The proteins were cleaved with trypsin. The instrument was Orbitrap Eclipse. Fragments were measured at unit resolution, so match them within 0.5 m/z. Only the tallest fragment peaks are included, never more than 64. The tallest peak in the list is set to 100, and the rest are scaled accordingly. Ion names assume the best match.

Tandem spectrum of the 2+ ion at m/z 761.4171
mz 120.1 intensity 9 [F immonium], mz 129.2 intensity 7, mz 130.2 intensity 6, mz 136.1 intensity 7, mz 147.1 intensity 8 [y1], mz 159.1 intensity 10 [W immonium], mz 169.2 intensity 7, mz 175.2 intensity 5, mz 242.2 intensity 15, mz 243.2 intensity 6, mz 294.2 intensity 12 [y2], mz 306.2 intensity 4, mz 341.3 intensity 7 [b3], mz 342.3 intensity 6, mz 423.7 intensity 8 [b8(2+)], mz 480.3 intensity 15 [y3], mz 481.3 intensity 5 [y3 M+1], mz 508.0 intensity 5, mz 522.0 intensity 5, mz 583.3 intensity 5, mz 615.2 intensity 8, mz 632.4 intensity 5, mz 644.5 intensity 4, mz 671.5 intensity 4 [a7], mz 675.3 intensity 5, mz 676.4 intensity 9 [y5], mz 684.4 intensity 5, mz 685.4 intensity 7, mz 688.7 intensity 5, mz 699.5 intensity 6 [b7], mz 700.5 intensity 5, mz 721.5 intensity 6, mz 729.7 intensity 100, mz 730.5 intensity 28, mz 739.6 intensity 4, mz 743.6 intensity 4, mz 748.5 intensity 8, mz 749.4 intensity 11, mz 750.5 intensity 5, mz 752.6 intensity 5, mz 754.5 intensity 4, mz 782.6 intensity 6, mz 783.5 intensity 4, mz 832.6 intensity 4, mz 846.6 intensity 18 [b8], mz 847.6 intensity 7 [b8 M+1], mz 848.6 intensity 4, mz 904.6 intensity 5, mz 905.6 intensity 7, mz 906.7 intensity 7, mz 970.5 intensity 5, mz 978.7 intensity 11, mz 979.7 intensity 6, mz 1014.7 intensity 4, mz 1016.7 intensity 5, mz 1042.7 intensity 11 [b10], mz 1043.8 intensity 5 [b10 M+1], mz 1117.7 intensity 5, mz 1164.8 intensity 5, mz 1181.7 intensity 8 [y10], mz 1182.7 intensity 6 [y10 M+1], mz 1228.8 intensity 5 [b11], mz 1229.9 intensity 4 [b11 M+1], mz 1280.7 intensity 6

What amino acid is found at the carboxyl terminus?
Lysine (K)

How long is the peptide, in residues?
It has 13 residues.

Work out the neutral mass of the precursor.
Neutral mass = 2 × (m/z − 1.00728) = 1520.820 Da.

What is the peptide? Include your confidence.
RALSSALM[Oxidation]PVWFK (99%)

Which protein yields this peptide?
Ubiquinol-cytochrome c reductase (TGME49_288750, A0A125YYJ5), residues 39 to 51.

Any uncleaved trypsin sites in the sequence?
Yes; the enzyme missed 1, after R1.

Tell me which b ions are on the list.
b3, b7, b8, b10 and b11.